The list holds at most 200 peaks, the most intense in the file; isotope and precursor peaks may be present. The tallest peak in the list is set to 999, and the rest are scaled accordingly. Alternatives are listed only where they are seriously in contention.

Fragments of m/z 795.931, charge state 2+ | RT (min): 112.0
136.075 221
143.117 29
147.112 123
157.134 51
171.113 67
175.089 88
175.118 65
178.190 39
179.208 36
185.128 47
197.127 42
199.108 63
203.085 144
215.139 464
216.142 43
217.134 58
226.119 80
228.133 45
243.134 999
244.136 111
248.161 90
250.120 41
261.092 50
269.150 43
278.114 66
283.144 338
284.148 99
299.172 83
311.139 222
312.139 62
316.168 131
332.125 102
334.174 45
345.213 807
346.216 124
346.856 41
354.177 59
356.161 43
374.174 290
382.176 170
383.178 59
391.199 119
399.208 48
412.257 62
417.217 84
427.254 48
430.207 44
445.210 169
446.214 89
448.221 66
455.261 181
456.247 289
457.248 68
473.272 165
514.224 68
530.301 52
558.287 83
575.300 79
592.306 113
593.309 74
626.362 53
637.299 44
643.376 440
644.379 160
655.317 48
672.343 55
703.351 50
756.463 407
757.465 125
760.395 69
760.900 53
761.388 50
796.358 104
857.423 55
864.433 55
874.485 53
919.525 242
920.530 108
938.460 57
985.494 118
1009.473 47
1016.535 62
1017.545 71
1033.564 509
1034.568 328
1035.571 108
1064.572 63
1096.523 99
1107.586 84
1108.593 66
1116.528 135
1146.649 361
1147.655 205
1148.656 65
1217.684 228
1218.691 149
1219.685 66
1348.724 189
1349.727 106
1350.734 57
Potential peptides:
* LEMALNYLGIQPTK (confidence 0.99)
PTMs: none; Elemental formula: C72H119N17O21S; Intensity explained: 77%; Backbone bonds with an ion: 11 of 13; Taxon: Homo sapiens; Neutral mass: 1589.847 Da
Matched peaks: b2 243.134, y3 345.213, y9 1033.564, a2 215.139, y6 643.376, y7 756.463, y10 1146.649, y9 13C 1034.568, b3 374.174, y4-17 456.247, y8 919.525, y11 1217.684, immonium Y 136.075, y10 13C 1147.655, y12 1348.724, y4-18 455.261, b4 445.210, y4 473.272, y6 13C 644.379, y11 13C 1218.691, MA internal 203.085, MAL internal 316.168, y7 13C 757.465, y3 13C 346.216, y1 147.112, LNY internal 391.199, b2 13C 244.136, y9 13C2 1035.571, y8 13C 920.530, y12 13C 1349.727, EMA internal 332.125, y2 248.161, b4 13C 446.214, MA-28 internal 175.089, a4 417.217, b5 558.287, ALN internal 299.172, QP internal 226.119, y9-17 13C 1017.545, y4-17 13C 457.248, LG internal 171.113, NY internal 278.114, y11 13C2 1219.685, NYLG internal 448.221, y10 13C2 1148.656, PT internal 199.108, y9-17 1016.535, LGIQ internal 412.257, y12 13C2 1350.734, b6 672.343, a5 530.301, AL-28 internal 157.134, EM internal 261.092, b6-17 655.317, AL internal 185.128, YLG internal 334.174, LN internal 228.133, b3-18 356.161, a2 13C 216.142, NY-28 internal 250.120, LG-28 internal 143.117

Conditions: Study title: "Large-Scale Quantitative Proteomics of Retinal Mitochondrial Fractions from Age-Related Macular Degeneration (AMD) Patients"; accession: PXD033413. The sample analysed here came from Homo sapiens. Sample conditions: material: retinal pigment epithelium, organelle-enriched fraction; clinical group: early AMD (Minnesota Grading System stage 2). Proteins were cut into peptides with trypsin. The mass spectrometer was Orbitrap Fusion Lumos.